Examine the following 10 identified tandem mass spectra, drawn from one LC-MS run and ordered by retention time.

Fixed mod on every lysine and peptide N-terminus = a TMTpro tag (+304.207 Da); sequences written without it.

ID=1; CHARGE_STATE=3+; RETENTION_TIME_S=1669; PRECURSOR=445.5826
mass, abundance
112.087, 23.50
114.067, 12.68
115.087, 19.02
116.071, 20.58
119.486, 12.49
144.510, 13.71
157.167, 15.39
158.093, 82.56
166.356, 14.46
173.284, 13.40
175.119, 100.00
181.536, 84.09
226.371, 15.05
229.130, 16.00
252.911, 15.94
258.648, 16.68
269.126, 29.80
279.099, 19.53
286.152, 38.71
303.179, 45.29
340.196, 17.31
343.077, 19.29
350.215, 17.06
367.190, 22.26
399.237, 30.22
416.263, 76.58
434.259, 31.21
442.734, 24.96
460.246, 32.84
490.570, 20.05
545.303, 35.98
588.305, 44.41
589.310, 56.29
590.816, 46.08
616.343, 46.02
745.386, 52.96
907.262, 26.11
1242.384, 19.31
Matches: {"EREAELGAR": "firm, 99%"}
Labelled peaks:
175.119 → y1
303.179 → y3
416.263 → y4
545.303 → y5
616.343 → y6
745.386 → y7
434.259 → b1
460.246 → b5^2+
158.093 → y1-NH3
229.130 → y2-NH3
286.152 → y3-NH3
399.237 → y4-NH3
442.734 → y8-NH3^2+
112.087 → immonium R-NH3

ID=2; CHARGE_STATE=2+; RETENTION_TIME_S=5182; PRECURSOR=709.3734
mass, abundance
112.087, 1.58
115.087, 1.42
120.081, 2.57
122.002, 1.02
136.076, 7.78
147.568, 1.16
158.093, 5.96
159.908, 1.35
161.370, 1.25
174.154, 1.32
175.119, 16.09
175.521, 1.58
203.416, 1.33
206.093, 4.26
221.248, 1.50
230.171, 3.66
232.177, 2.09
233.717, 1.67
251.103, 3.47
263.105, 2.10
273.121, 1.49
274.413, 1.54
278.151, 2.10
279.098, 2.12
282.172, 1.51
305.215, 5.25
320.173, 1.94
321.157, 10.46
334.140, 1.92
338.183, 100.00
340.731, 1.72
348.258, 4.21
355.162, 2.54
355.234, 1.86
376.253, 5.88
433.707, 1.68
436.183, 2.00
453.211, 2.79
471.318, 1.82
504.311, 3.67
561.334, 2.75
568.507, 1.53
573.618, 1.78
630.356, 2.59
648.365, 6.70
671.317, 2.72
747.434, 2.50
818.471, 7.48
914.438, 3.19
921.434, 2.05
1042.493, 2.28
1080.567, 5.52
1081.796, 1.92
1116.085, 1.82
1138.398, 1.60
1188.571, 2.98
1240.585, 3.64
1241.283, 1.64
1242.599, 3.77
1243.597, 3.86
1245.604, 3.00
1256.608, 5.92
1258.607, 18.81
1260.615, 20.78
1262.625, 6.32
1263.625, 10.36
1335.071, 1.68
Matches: {"AQGSVAFDYR": "firm, 99%"}
Labelled peaks:
175.119 → y1
338.183 → y2
453.211 → y3
671.317 → y5
914.438 → y8
1042.493 → y9
376.253 → b1
504.311 → b2
561.334 → b3
648.365 → b4
747.434 → b5
818.471 → b6
1080.567 → b8
158.093 → y1-NH3
320.173 → y2-H2O
321.157 → y2-NH3
436.183 → y3-NH3
630.356 → b4-H2O
348.258 → a1
251.103 → int DY-CO
263.105 → int FD
273.121 → int QGS
279.098 → int DY
334.140 → int AFD
112.087 → immonium R-NH3
120.081 → immonium F
136.076 → immonium Y
305.215 → cleaved tag

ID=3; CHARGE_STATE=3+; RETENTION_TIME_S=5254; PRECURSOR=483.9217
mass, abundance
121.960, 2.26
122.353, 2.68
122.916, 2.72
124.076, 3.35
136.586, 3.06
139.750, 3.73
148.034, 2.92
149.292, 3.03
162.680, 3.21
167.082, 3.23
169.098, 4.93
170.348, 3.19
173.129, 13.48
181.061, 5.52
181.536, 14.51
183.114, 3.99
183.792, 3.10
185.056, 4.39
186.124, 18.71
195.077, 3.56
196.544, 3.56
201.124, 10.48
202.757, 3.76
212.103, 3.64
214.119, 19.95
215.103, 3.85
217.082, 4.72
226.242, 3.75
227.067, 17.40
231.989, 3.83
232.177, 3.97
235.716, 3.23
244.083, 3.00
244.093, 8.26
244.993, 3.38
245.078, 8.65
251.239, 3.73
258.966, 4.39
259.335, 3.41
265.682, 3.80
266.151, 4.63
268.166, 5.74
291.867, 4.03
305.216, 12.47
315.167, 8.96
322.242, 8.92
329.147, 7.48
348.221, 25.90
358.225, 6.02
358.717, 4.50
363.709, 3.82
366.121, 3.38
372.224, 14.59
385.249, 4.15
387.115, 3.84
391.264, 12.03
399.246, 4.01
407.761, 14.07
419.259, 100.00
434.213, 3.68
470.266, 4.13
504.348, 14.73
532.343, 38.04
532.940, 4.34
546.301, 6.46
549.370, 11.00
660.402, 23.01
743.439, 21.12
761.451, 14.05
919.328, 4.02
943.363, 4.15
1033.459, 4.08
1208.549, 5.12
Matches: {"NLQTVNVDEN": "good, 90%"}
Labelled peaks:
419.259 → b1
532.343 → b2
660.402 → b3
761.451 → b4
244.093 → y2-H2O
245.078 → y2-NH3
743.439 → b4-H2O
391.264 → a1
504.348 → a2
315.167 → int TVN
329.147 → int NVD
305.216 → cleaved tag

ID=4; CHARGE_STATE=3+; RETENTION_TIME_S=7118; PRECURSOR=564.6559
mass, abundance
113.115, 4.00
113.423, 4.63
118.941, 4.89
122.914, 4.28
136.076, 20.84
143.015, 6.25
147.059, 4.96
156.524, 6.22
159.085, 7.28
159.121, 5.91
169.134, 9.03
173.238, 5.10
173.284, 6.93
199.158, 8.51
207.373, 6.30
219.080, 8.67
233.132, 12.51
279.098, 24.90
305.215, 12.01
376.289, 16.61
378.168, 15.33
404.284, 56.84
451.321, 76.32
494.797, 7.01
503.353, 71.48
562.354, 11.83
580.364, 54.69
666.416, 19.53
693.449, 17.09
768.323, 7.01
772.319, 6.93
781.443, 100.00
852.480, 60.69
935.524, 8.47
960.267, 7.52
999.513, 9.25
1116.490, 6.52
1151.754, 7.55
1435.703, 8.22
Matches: {"VVYDAM[Oxidation]IEK": "firm, 99%"}
Labelled peaks:
451.321 → y1
580.364 → y2
693.449 → y3
404.284 → b1
503.353 → b2
666.416 → b3
781.443 → b4
852.480 → b5
999.513 → b6
562.354 → y2-H2O
935.524 → b6-CH4SO
376.289 → a1
219.080 → int AM[Oxidation]
279.098 → int YD
378.168 → int VYD
136.076 → immonium Y
305.215 → cleaved tag

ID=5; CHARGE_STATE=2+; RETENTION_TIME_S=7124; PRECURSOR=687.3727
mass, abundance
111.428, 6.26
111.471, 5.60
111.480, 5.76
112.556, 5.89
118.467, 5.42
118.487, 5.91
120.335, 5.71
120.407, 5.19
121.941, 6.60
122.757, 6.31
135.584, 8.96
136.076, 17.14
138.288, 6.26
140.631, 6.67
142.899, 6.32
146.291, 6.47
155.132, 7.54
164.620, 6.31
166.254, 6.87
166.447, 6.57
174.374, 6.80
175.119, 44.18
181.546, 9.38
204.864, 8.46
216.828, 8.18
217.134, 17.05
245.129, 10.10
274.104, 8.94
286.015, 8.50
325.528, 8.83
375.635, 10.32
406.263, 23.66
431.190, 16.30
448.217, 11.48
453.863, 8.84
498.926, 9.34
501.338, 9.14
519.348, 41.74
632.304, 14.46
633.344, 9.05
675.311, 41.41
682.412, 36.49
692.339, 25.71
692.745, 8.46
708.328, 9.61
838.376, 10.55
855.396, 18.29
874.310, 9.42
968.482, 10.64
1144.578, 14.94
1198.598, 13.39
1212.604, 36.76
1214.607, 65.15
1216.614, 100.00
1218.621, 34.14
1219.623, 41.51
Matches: {"TLYPFSGER": "firm, 98%"}
Labelled peaks:
175.119 → y1
448.217 → y4
692.339 → y6
855.396 → y7
968.482 → y8
406.263 → b1
519.348 → b2
682.412 → b3
431.190 → y4-NH3
675.311 → y6-NH3
838.376 → y7-NH3
501.338 → b2-H2O
274.104 → int SGE
136.076 → immonium Y

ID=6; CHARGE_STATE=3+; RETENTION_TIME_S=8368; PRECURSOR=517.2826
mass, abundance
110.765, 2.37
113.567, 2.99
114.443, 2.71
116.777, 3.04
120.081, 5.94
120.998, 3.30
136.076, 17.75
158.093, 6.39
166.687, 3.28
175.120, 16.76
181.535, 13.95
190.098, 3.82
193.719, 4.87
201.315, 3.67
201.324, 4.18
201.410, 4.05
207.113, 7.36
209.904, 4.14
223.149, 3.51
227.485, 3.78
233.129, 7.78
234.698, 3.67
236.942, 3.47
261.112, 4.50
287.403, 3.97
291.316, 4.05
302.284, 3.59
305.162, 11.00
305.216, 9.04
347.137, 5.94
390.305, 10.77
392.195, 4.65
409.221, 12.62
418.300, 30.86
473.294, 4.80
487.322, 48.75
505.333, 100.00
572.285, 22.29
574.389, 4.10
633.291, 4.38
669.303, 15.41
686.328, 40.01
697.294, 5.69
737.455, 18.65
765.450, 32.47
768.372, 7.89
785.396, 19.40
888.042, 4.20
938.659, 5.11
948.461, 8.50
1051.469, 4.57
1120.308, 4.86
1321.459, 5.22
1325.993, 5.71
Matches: {"LSPYVNYSFR": "firm, 99%"}
Labelled peaks:
175.120 → y1
409.221 → y3
572.285 → y4
686.328 → y5
785.396 → y6
948.461 → y7
418.300 → b1
505.333 → b2
765.450 → b4
158.093 → y1-NH3
305.162 → y2-NH3
392.195 → y3-NH3
669.303 → y5-NH3
768.372 → y6-NH3
487.322 → b2-H2O
390.305 → a1
574.389 → a3
737.455 → a4
120.081 → immonium F
136.076 → immonium Y
305.216 → cleaved tag

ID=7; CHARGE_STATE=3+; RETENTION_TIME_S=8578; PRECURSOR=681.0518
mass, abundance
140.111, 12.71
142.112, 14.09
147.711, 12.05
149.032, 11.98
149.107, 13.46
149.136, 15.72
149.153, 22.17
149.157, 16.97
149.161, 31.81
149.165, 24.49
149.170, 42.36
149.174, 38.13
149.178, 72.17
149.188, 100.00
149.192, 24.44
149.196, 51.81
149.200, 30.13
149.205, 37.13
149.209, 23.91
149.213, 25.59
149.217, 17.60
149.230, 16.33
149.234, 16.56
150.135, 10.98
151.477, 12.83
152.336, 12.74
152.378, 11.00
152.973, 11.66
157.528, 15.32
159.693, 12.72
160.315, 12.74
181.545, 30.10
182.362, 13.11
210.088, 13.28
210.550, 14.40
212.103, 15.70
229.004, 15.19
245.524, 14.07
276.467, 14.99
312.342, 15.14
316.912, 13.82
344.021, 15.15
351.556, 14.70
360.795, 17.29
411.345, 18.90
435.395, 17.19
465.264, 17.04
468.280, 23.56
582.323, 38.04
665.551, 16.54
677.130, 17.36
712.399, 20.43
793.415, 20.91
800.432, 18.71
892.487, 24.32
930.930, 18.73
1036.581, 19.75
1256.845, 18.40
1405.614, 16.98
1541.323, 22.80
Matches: {"YNPNVLPVQCTGK": "good, 90%"}
Labelled peaks:
712.399 → y4
1036.581 → y7
468.280 → b1
582.323 → b2
793.415 → b4
892.487 → b5

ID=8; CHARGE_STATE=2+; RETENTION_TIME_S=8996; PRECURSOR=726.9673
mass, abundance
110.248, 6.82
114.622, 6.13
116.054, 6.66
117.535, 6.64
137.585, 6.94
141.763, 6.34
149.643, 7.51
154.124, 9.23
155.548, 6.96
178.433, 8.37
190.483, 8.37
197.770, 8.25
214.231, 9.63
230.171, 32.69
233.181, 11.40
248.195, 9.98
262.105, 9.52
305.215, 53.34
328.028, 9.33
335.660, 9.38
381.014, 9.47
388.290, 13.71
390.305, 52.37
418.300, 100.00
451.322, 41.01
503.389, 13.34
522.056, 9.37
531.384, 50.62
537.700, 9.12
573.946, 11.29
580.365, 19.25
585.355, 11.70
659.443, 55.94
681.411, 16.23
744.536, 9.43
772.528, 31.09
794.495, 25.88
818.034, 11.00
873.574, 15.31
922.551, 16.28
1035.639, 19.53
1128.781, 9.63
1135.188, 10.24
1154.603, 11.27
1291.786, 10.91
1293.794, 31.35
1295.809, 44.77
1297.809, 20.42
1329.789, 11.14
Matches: {"LLQLTEK": "firm, 99%"}
Labelled peaks:
451.322 → y1
580.365 → y2
681.411 → y3
794.495 → y4
922.551 → y5
1035.639 → y6
418.300 → b1
531.384 → b2
659.443 → b3
772.528 → b4
873.574 → b5
390.305 → a1
503.389 → a2
744.536 → a4
305.215 → cleaved tag

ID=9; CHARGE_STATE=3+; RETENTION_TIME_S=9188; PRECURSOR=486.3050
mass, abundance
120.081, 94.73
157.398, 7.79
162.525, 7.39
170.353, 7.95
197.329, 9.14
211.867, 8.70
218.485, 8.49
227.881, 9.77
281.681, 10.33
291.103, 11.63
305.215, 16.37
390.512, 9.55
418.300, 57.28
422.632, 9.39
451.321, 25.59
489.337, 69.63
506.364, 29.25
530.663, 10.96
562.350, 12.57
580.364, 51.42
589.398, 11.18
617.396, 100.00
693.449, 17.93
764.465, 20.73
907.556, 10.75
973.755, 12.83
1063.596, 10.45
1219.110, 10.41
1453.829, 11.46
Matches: {"LAQFIEK": "firm, 99%"}
Labelled peaks:
451.321 → y1
580.364 → y2
693.449 → y3
418.300 → b1
489.337 → b2
617.396 → b3
764.465 → b4
562.350 → y2-H2O
281.681 → y2-H2O^2+
589.398 → a3
120.081 → immonium F
305.215 → cleaved tag

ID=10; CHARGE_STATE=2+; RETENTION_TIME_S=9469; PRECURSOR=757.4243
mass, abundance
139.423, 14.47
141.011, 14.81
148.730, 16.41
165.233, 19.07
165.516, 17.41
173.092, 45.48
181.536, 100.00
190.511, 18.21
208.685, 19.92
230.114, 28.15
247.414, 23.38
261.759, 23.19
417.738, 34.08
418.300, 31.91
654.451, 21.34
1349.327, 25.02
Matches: {"LSYTTISTLGPG": "good, 90%"}
Labelled peaks:
173.092 → y2
230.114 → y3
418.300 → b1

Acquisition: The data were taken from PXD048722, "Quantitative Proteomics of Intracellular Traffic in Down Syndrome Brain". Sample source (organism): Mus musculus. Cortex synaptic (Triton-insoluble) fraction; urea/thiourea extraction, barocycler trypsin digestion, TMTpro 16plex labelling, high-pH reversed-phase fractionation with concatenation; nanoLC C18 on Orbitrap Eclipse with FAIMS (CV -45/-60/-75), HCD MS2. Experimental condition: strain: Ts65Dn x B6C3F1 offspring; material: cerebral cortex synaptic fraction; extract: Triton-insoluble synaptic fraction. The protease used was trypsin.